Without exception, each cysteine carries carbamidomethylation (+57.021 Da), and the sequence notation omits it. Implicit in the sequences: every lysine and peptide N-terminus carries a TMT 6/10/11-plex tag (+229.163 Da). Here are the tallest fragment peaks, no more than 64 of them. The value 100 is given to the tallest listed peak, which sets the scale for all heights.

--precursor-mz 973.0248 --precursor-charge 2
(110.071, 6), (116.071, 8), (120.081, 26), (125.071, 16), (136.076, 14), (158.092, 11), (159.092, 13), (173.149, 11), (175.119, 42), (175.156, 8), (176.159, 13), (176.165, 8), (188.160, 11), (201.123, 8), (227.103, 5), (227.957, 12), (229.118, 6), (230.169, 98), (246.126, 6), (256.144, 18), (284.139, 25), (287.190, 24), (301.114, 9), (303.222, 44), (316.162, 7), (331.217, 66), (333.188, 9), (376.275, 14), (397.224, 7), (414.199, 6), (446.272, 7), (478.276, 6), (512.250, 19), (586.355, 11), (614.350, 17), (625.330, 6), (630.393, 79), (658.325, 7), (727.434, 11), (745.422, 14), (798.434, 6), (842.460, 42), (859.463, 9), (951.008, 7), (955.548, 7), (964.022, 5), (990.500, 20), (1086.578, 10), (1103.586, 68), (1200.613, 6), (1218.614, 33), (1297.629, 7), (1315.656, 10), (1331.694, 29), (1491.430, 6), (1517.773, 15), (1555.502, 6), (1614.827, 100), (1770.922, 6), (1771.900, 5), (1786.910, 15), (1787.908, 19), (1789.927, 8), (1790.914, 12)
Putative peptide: TPWLDLMNDALISAR 0.99
Theoretical neutral mass: 1944.0342 Da | Explained intensity: 75% | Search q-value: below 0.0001 | Organism: Drosophila melanogaster
Fragment assignments:
(110.071, 6) = ?, (116.071, 8) = ?, (120.081, 26) = ?, (125.071, 16) = ?, (136.076, 14) = ?, (158.092, 11) = y1-NH3, (159.092, 13) = immonium W, (173.149, 11) = ?, (175.119, 42) = y1, (175.156, 8) = ?, (176.159, 13) = ?, (176.165, 8) = ?, (188.160, 11) = ?, (201.123, 8) = int(IS), (227.103, 5) = ?, (227.957, 12) = ?, (229.118, 6) = int(LD), (230.169, 98) = cleaved tag, (246.126, 6) = ?, (256.144, 18) = int(PW-CO), (284.139, 25) = int(PW), (287.190, 24) = ?, (301.114, 9) = int(NDA), (303.222, 44) = a1, (316.162, 7) = y3-NH3, (331.217, 66) = b1, (333.188, 9) = y3, (376.275, 14) = ?, (397.224, 7) = int(PWL), (414.199, 6) = int(NDAL), (446.272, 7) = y4, (478.276, 6) = ?, (512.250, 19) = int(PWLD), (586.355, 11) = a3, (614.350, 17) = b3, (625.330, 6) = int(PWLDL), (630.393, 79) = y6, (658.325, 7) = ?, (727.434, 11) = b4, (745.422, 14) = y7, (798.434, 6) = ?, (842.460, 42) = b5, (859.463, 9) = y8, (951.008, 7) = ?, (955.548, 7) = b6, (964.022, 5) = precursor-H2O(2+), (990.500, 20) = y9, (1086.578, 10) = b7, (1103.586, 68) = y10, (1200.613, 6) = ?, (1218.614, 33) = y11, (1297.629, 7) = ?, (1315.656, 10) = b9, (1331.694, 29) = y12, (1491.430, 6) = ?, (1517.773, 15) = y13, (1555.502, 6) = ?, (1614.827, 100) = y14, (1770.922, 6) = b14, (1771.900, 5) = ?, (1786.910, 15) = ?, (1787.908, 19) = ?, (1789.927, 8) = ?, (1790.914, 12) = ?

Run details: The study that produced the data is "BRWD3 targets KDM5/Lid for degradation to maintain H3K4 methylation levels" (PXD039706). The sample was obtained from Drosophila melanogaster. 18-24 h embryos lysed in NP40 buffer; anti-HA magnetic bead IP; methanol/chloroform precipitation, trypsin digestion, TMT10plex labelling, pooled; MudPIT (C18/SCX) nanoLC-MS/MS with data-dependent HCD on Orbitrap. Conditions of this sample: material: embryos; time: 18-24 h after egg laying; extract: anti-HA immunoprecipitation; mixed conditions: BRWD3-HA IP and Oregon-R control IP, 3 replicates each. For digestion, trypsin was used. MS/MS on Orbitrap Fusion, fragmentation by HCD.